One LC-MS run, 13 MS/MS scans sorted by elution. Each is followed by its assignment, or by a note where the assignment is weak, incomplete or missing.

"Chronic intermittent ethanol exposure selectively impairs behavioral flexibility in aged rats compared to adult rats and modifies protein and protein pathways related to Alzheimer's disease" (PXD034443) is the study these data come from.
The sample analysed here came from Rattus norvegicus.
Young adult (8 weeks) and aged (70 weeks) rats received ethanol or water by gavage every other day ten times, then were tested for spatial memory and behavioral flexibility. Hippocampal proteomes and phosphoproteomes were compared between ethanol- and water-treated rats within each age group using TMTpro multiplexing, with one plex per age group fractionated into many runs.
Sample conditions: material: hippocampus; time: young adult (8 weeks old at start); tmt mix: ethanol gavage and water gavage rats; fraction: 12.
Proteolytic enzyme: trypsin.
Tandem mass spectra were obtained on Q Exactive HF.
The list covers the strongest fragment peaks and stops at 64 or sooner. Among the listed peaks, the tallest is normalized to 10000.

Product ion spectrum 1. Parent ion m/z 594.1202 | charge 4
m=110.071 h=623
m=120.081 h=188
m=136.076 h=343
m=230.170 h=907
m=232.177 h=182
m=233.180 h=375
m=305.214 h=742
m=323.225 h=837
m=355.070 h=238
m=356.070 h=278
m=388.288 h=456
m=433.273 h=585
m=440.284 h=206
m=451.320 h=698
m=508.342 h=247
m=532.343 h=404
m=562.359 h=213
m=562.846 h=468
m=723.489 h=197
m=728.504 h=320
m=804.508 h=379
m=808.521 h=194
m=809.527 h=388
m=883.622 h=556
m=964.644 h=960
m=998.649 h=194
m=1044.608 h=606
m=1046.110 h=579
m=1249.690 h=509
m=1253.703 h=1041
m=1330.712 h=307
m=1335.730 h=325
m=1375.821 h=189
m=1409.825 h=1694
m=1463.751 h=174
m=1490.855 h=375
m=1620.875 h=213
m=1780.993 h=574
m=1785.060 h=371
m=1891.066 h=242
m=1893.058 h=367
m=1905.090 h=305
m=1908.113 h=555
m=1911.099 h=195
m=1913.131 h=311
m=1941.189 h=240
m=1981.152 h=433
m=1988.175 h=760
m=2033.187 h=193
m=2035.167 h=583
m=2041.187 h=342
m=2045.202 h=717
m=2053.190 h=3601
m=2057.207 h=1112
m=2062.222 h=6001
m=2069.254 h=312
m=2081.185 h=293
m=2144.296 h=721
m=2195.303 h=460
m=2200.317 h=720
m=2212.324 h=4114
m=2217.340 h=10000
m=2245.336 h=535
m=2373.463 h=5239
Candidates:
1. [+304.2071]-QVK[+304.2071]PNAEDK[+304.2071]K[+304.2071] (prob. 0.85)
2. something else (prob. 0.15)
Monoisotopic mass: 2372.4534 Da
Matched intensity: 21%
Cleavage: one end was not made by the enzyme
Order not fixed by the main ion series: P4-E7
Matched peaks:
whole tag	305.21
b1	433.27
y1	451.32
b2	532.34
y2	883.62
b3	964.64
y3	998.65
b7	1375.82
y7	1409.83
b8	1490.86
y9	1941.19
prec	2373.46

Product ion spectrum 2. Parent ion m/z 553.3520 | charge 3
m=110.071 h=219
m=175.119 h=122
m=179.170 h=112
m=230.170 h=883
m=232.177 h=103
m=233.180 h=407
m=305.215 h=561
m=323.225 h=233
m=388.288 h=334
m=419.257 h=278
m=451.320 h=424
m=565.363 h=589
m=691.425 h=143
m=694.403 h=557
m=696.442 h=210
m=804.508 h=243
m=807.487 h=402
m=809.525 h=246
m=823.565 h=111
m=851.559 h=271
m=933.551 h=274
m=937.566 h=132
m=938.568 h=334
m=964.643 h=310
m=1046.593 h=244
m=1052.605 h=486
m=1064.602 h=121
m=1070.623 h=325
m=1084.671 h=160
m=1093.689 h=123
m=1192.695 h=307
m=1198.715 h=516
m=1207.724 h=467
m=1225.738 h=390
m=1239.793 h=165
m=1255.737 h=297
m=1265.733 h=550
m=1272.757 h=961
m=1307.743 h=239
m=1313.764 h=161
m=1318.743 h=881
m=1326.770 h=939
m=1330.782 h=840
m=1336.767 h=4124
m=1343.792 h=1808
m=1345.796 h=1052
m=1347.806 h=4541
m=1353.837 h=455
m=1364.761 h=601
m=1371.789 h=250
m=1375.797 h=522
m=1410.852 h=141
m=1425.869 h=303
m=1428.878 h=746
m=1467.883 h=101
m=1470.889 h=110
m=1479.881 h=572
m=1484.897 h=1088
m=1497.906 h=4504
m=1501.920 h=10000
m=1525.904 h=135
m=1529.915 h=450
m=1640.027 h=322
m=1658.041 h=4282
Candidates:
1. [+304.2071]-NK[+304.2071]LSS[-18.0106]SK[+304.2071] (prob. 0.10)
2. [+304.2071]-NK[+304.2071]LSSS[-18.0106]K[+304.2071] (prob. 0.10)
3. [+304.2071]-NK[+304.2071]LS[-18.0106]SSK[+304.2071] (prob. 0.10)
4. something else (prob. 0.70)
The fragments leave the site open.
Matched peaks for the first candidate:
whole tag	305.22
b1	419.26
y1	451.32
y4	694.40
y5	807.49
a2	823.57
b2	851.56
b3	964.64
b6	1207.72
y6	1239.79
prec	1658.04

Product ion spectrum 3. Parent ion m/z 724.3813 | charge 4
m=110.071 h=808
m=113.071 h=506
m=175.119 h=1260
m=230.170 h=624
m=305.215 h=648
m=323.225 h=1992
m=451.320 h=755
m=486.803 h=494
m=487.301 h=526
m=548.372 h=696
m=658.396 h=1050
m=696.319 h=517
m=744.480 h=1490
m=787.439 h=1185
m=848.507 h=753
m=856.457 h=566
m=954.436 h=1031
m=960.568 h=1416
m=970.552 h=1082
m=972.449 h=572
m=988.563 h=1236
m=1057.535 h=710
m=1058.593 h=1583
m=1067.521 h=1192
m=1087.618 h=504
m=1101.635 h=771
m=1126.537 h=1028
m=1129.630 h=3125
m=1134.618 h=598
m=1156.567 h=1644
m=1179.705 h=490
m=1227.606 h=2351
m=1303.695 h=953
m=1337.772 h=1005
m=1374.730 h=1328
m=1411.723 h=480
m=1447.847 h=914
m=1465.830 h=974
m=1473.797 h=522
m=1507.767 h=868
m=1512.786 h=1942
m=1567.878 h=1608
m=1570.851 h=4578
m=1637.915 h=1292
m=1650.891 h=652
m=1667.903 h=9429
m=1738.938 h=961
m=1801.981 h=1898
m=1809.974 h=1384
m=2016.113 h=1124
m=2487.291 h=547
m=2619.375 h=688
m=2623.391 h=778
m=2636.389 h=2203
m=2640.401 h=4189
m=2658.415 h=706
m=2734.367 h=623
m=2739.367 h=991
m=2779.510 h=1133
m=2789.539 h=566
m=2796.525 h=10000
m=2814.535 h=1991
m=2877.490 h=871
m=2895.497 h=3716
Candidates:
1. [+304.2071]-RQS[+79.9663]ESIAAPPVASEDIDK[+304.2071]HR (prob. 0.65)
2. something else (prob. 0.35)
Matched peaks:
immonium H	110.07
y1	175.12
whole tag	305.22
y5(2+)	486.80
y5(2+) isotope	487.30
b3-98	658.40
y3	744.48
b4-98	787.44
b5-18	954.44
b5	972.45
b7-98	1058.59
b6-18	1067.52
y6	1087.62
b8-98	1129.63
b7	1156.57
b8	1227.61
y8	1303.70
y9	1374.73
y10	1473.80
y11	1570.85
y12-17	1650.89
y12	1667.90
y13	1738.94
y14	1809.97

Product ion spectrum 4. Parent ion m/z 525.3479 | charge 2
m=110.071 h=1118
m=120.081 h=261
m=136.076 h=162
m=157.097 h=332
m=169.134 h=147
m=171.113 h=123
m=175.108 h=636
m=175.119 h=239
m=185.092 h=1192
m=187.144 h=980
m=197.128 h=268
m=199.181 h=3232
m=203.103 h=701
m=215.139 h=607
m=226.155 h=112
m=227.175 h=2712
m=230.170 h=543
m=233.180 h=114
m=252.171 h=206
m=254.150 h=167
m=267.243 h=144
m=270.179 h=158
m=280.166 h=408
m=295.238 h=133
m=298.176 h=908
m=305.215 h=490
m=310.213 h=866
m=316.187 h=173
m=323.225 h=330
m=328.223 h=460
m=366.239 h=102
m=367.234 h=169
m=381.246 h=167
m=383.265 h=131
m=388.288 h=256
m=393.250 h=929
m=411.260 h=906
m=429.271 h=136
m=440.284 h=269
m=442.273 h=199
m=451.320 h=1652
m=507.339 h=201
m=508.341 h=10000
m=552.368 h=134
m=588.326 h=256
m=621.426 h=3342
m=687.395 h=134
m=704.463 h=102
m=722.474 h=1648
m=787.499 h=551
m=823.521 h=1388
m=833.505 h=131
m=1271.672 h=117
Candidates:
1. LLTTIGK[+304.2071] (prob. 0.95)
Monoisotopic mass: 1048.6817 Da
Matched intensity: 80%
Order not fixed by the main ion series: none
Matched peaks:
int(IG)	171.11
int(TT-28)	175.11
int(TT-18)	185.09
int(LT-28)	187.14
int(LT-18)	197.13
a2	199.18
int(TT)	203.10
int(LT)	215.14
b2	227.18
int(LTT-18)	298.18
whole tag	305.22
b3-18	310.21
int(LTT)	316.19
b3	328.22
b4-18	411.26
b4	429.27
y1	451.32
y2	508.34
y3	621.43
y4-18	704.46
y4	722.47
y5	823.52

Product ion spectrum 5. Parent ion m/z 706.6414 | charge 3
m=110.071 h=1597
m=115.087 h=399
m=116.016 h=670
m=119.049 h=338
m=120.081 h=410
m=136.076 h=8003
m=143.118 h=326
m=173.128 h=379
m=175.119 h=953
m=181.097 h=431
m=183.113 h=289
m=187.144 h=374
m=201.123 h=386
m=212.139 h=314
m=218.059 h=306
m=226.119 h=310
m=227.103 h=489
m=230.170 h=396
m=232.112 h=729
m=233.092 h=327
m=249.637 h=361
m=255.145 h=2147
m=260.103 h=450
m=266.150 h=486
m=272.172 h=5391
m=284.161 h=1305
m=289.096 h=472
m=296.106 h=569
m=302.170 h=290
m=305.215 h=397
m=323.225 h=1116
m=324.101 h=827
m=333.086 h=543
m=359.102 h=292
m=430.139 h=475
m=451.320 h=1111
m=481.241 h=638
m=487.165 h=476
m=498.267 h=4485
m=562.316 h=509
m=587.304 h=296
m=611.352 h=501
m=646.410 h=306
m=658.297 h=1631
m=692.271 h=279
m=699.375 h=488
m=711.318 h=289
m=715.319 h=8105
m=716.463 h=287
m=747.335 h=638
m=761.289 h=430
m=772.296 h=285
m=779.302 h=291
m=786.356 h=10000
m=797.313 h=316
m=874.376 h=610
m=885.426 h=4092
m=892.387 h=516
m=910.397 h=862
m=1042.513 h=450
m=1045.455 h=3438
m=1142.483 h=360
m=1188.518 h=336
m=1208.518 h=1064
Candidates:
1. ISTLGDC[+57.0215]YYC[+57.0215]VAGC[+57.0215]PEPR (prob. 0.99)
Monoisotopic mass: 2116.9016 Da
Matched intensity: 78%
Order not fixed by the main ion series: I1-S2, L4-D6, P15-E16
Matched peaks:
immonium Y	136.08
a2	173.13
y1	175.12
b2-18	183.11
b2	201.12
int(GC[+57.0215])	218.06
int(PE)	227.10
y4(2+)	249.64
y2-17	255.15
y2	272.17
b3-18	284.16
int(AGC[+57.0215])	289.10
int(C[+57.0215]Y-28)	296.11
b3	302.17
int(C[+57.0215]Y)	324.10
int(GDC[+57.0215])	333.09
y4-17	481.24
int(C[+57.0215]YY)	487.17
y4	498.27
b6	587.30
y5	658.30
y6	715.32
b7	747.34
y7	786.36
y8	885.43
b8-18	892.39
b8	910.40
y9	1045.46
y10	1208.52

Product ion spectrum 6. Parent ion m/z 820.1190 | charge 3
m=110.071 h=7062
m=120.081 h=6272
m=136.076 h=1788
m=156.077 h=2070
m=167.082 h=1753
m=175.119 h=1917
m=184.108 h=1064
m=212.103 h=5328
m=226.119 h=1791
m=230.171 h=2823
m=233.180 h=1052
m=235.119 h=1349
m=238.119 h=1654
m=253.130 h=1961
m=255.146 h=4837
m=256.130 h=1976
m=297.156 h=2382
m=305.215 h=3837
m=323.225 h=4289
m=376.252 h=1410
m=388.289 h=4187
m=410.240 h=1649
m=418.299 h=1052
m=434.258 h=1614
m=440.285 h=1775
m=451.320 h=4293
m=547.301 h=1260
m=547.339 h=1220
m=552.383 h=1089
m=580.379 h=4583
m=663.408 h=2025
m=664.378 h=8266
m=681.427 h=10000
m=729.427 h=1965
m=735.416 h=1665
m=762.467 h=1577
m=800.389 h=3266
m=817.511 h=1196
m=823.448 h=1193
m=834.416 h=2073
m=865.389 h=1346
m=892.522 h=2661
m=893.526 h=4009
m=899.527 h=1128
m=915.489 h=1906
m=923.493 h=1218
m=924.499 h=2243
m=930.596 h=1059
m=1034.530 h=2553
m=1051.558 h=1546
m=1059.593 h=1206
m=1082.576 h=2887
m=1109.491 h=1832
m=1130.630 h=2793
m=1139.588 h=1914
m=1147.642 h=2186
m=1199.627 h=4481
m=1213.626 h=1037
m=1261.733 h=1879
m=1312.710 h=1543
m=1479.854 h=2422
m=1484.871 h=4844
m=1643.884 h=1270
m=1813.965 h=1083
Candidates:
1. K[+304.2071]FTPNPSAIFQTSAPQALHV (prob. 0.80)
2. [+304.2071]-KFTPNPSAIFQTSAPQALHV (prob. 0.10)
The fragments leave the site open.
Protein: MAP6 domain containing 1 (Map6d1, A0ABK0L8G5)
Position in protein: 172-191
Matched peaks for the first candidate:
immonium H	110.07
immonium F	120.08
int(PSA-18)	238.12
y2	255.15
int(PSA)	256.13
int(APQ)	297.16
whole tag	305.22
int(PQAL)	410.24
int(PQALH)	547.30
a2	552.38
b2	580.38
y6	664.38
b3	681.43
y7	735.42
b5	892.52
y9	923.49
y10-17	1034.53
y10	1051.56
b8	1147.64

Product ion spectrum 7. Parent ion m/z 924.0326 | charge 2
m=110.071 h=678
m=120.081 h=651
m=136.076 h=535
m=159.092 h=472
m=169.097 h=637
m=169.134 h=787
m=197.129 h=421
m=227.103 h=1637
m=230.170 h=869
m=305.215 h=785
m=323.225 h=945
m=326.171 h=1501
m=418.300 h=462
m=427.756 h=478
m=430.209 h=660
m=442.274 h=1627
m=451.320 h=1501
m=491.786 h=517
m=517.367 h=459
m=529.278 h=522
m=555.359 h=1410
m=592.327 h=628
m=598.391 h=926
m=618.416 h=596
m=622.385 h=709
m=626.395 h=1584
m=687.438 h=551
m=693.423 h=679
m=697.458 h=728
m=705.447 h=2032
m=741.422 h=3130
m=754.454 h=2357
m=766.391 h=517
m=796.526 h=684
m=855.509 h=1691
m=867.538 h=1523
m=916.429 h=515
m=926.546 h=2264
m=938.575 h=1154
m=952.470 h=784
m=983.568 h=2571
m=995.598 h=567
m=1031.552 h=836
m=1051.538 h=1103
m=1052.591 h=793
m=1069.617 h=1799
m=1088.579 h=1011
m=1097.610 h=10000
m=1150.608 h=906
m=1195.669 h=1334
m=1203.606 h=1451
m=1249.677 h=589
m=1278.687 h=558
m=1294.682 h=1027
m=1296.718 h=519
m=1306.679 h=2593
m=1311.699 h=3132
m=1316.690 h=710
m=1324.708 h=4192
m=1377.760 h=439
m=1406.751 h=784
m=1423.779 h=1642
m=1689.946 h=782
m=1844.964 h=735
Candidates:
1. [+304.2071]-ATN[+0.9840]SSWVVVFK[+304.2071] (prob. 0.85)
2. something else (prob. 0.15)
Monoisotopic mass: 1846.0486 Da
Matched intensity: 13%
Protein: Clathrin coat assembly protein AP180 (Snap91, Q05140)
Position in protein: 67-77
Order not fixed by the main ion series: A1-N3
Matched peaks:
immonium F	120.08
immonium W	159.09
whole tag	305.22
y1	451.32
b3	592.33
y2	598.39
y3	697.46
b5	766.39
y4	796.53
b6	952.47
b7	1051.54
b8	1150.61
b9	1249.68

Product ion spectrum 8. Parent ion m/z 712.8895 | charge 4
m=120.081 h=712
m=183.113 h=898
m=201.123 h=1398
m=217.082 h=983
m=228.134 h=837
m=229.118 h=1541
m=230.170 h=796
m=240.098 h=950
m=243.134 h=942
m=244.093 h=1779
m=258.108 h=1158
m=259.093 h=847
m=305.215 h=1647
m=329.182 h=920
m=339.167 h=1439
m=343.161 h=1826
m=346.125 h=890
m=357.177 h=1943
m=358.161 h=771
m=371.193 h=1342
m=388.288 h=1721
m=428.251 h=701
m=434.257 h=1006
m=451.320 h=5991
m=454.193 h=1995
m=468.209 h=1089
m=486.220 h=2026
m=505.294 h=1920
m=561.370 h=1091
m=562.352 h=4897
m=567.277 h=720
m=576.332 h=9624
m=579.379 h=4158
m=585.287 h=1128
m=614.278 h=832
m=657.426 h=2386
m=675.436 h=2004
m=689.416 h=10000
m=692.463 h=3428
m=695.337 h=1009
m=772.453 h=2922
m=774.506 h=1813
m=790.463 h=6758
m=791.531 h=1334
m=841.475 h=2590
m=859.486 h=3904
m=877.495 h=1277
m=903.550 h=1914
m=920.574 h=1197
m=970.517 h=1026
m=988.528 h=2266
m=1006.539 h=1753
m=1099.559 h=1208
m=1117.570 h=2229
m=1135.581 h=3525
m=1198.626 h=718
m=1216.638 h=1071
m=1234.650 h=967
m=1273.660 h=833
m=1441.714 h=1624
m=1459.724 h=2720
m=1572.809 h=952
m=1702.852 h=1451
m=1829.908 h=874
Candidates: none found

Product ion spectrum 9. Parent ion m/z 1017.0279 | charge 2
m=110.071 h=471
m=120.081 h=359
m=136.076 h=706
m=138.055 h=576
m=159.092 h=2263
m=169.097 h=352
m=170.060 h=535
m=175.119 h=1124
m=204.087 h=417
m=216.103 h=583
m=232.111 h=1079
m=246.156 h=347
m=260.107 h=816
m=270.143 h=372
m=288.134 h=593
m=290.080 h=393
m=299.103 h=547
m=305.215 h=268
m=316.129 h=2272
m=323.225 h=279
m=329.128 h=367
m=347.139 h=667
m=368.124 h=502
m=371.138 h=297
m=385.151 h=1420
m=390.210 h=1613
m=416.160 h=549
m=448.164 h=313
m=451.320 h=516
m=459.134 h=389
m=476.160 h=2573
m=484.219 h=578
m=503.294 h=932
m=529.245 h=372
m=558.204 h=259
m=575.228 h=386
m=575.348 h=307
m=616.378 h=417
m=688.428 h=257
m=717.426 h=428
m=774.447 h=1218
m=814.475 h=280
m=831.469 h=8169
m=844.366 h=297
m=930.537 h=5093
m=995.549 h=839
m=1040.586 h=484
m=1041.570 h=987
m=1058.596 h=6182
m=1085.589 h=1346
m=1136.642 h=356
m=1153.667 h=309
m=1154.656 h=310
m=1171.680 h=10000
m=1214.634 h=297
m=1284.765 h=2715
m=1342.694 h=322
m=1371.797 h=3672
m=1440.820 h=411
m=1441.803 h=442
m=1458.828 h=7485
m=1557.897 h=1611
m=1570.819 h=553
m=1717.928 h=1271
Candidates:
1. WEC[+57.0215]VSSILQVGGTIIGSAR (prob. 0.99)
Monoisotopic mass: 2032.0412 Da
Matched intensity: 82%
Protein: ATP-dependent 6-phosphofructokinase, platelet type (Pfkp, P47860)
Position in protein: 79-97
Order not fixed by the main ion series: W1-E2, G16-S17
Matched peaks:
immonium W	159.09
y1	175.12
int(C[+57.0215]V-28)	232.11
y2	246.16
int(C[+57.0215]V)	260.11
a2	288.13
int(EC[+57.0215])	290.08
b2	316.13
int(C[+57.0215]VS-18)	329.13
int(C[+57.0215]VS)	347.14
y4	390.21
a3	448.16
b3	476.16
y5	503.29
b4	575.23
y6	616.38
y7	717.43
y8	774.45
y9	831.47
b7-18	844.37
y10	930.54
y11-18	1040.59
y11-17	1041.57
y11	1058.60
y12-18	1153.67
y12-17	1154.66
y12	1171.68
y13	1284.77
y14	1371.80
y15-18	1440.82
y15-17	1441.80
y15	1458.83
y16	1557.90
y17	1717.93

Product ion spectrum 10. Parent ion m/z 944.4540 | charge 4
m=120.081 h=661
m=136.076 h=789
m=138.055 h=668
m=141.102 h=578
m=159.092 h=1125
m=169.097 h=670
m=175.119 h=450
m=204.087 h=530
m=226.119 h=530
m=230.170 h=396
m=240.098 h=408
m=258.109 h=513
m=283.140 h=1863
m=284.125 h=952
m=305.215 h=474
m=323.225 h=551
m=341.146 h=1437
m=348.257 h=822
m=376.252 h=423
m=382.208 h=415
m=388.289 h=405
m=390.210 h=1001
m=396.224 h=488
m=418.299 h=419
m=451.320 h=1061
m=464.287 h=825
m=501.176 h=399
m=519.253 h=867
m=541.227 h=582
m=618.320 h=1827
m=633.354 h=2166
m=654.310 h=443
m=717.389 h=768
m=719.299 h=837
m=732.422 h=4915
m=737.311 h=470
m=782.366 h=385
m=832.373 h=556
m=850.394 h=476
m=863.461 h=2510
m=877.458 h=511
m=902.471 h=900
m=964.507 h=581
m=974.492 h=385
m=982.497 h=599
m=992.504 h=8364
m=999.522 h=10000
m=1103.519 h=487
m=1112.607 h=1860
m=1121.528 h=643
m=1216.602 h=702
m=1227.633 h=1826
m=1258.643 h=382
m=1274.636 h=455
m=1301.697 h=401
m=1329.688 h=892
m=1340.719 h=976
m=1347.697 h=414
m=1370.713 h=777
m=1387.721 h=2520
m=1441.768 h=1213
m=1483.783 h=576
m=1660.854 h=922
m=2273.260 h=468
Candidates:
1. EQTYNTLLC[+57.0215]PQDAELQENWTLDLPANVVEGSAR (prob. 0.90)
Monoisotopic mass: 3773.7843 Da
Matched intensity: 45%
Order not fixed by the main ion series: E1-Q2, T3-T6, L8-W19, A25-N26, G30-A32
Matched peaks:
immonium Y	136.08
immonium W	159.09
y1	175.12
b2-18	240.10
b2	258.11
int(PAN)	283.14
b3-18	341.15
int(PANV)	382.21
y4	390.21
int(LPAN)	396.22
int(C[+57.0215]PQD)	501.18
y5	519.25
int(PQDAE)	541.23
y6	618.32
int(PQDAEL)	654.31
y7	717.39
b6-18	719.30
b6	737.31
b7	850.39
y9	902.47
y10-17	982.50
y10	999.52
y11	1112.61
y12	1227.63
y13	1340.72
y14	1441.77

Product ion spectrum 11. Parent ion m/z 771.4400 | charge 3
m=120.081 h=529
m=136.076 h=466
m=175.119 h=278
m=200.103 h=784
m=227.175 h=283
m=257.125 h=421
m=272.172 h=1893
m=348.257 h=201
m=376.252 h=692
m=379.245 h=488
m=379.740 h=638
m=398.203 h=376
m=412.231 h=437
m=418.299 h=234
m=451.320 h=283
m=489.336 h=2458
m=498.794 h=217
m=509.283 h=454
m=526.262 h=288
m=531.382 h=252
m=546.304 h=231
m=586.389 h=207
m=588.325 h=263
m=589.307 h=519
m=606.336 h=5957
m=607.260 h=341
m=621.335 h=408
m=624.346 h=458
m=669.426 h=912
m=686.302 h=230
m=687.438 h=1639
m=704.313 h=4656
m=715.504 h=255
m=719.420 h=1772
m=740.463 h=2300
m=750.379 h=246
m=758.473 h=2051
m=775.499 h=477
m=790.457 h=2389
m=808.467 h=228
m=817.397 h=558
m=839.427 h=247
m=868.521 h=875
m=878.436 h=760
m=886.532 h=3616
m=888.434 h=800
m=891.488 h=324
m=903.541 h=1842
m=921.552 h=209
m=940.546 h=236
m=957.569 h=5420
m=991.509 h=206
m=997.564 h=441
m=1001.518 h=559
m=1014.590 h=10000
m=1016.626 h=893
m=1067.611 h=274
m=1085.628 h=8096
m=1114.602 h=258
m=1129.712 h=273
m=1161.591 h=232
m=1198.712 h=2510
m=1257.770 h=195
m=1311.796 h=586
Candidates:
1. [+304.2071]-ALPTAQAGALLLALPPAS[+79.9663]PR (prob. 0.98)
Monoisotopic mass: 2311.2990 Da
Matched intensity: 89%
Protein: Immunity-related GTPase Q (Irgq, A0ABK0M2S5)
Position in protein: 529-548
Order not fixed by the main ion series: P16-S18
Matched peaks:
y1	175.12
int(AQ)	200.10
int(LL)	227.18
int(QAG)	257.13
y2	272.17
a1	348.26
b1	376.25
int(PTAQ)	398.20
y4-98	412.23
b2	489.34
y5-98	509.28
int(PTAQAG)	526.26
b3	586.39
y6-98	606.34
y5	607.26
b4-18	669.43
y6-18	686.30
b4	687.44
y6	704.31
y7-98	719.42
b5-18	740.46
b5	758.47
y8-98	790.46
y7	817.40
b6-18	868.52
b6	886.53
y8	888.43
y9-98	903.54
b7-17	940.55
b7	957.57
b8-17	997.56
y9	1001.52
b8	1014.59
y10-98	1016.63
b9-18	1067.61
b9	1085.63
y10	1114.60
y11-98	1129.71
b10	1198.71
y13-98	1257.77
b11	1311.80

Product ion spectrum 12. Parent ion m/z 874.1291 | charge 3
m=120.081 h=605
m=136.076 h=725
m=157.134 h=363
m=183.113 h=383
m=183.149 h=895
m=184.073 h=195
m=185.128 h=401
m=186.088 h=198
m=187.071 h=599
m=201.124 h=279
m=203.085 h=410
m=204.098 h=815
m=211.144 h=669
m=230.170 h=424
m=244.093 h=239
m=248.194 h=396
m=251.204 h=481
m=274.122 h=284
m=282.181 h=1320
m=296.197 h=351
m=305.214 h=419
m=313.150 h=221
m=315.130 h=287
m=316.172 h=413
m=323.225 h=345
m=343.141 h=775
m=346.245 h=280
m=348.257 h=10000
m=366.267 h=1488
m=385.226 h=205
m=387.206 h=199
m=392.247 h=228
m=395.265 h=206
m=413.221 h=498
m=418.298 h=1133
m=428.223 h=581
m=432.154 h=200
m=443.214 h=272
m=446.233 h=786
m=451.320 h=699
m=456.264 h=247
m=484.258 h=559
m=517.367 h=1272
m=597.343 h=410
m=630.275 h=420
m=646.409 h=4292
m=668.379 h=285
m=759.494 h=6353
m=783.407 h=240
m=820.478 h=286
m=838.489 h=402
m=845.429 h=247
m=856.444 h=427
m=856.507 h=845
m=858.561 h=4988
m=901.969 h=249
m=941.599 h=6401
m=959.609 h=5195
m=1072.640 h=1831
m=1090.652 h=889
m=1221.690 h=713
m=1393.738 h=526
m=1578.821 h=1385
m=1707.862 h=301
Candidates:
1. [+304.2071]-LVELVTMMGDQGELPIAMALAN (prob. 0.99)
Monoisotopic mass: 2619.3647 Da
Matched intensity: 66%
Protein: Neurofibromin (Nf1, P97526)
Position in protein: 1210-1231
Cleavage: one end was not made by the enzyme
Order not fixed by the main ion series: G9-D10, Q11-G12, L14-L20, A21-N22
Matched peaks:
int(IA-28)	157.13
int(VT-18)	183.11
int(LP-28)	183.15
int(IA)	185.13
y2-18	186.09
y2-17	187.07
int(VT)	201.12
int(AM)	203.09
y2	204.10
int(LP)	211.14
int(DQ)	244.09
int(AMA)	274.12
int(PIA)	282.18
whole tag	305.21
int(QGE)	315.13
int(IAMA)	387.21
int(LPIA)	395.27
int(PIAM)	413.22
b1	418.30
int(MGDQ)	432.15
int(PIAMA)	484.26
b2	517.37
int(PIAMAL)	597.34
b3	646.41
b4	759.49
y8-17	783.41
b5	858.56
b6-18	941.60
b6	959.61
b7-18	1072.64
b7	1090.65
b8	1221.69
b10	1393.74
b12	1578.82
b13	1707.86

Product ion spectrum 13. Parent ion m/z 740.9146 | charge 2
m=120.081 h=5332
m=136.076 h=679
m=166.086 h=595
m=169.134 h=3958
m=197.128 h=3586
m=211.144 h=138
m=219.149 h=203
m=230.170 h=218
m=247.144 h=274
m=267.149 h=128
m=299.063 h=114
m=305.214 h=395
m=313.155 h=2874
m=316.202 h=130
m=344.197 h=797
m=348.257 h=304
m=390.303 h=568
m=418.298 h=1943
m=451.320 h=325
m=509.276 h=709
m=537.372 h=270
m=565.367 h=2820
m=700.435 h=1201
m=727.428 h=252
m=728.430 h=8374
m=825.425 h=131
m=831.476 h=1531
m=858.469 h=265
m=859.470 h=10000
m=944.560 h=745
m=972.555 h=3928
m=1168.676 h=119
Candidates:
1. [+304.2071]-LFYMIPVFF (prob. 0.99)
Monoisotopic mass: 1479.8161 Da
Matched intensity: 96%
Cleavage: one end was not made by the enzyme
Order not fixed by the main ion series: P6-V7
Matched peaks:
immonium F	120.08
immonium Y	136.08
y1	166.09
int(PV-28)	169.13
int(PV)	197.13
int(IP)	211.14
int(VF-28)	219.15
int(VF)	247.14
whole tag	305.21
y2	313.16
int(PVF)	344.20
a1	390.30
b1	418.30
y4	509.28
a2	537.37
b2	565.37
a3	700.44
b3	728.43
a4	831.48
b4	859.47
a5	944.56
b5	972.56
b7	1168.68